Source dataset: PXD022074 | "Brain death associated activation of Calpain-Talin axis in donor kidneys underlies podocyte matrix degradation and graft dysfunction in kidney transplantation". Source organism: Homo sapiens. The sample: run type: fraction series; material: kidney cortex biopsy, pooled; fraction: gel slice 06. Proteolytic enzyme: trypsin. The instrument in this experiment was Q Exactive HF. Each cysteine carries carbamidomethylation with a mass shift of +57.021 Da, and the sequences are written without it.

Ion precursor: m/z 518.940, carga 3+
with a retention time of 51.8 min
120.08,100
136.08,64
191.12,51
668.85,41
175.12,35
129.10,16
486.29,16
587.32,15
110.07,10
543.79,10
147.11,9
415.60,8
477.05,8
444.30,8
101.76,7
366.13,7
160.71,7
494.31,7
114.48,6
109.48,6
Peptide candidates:
* AFYSDVIAEDLRR | 90%
Theoretical neutral mass: 1553.7838 Da | Explained intensity: 79% | Cleavages seen: 6 of 12 | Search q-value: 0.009 | Protein match: Solute carrier family 12 member 3 (SLC12A3, P55017) | Protein positions: 707-719 | Species: Homo sapiens | Precursor neutral mass: 1553.798 Da | Order not fixed by the main ion series: A1-F2, V6-D10, L11-R12
Peaks accounted for: 120.08 is immonium F, 136.08 is immonium Y, 175.12 is y1, 191.12 is a2, 444.30 is y3, 486.29 is y8++, 543.79 is y9++, 587.32 is y10++, 668.85 is y11++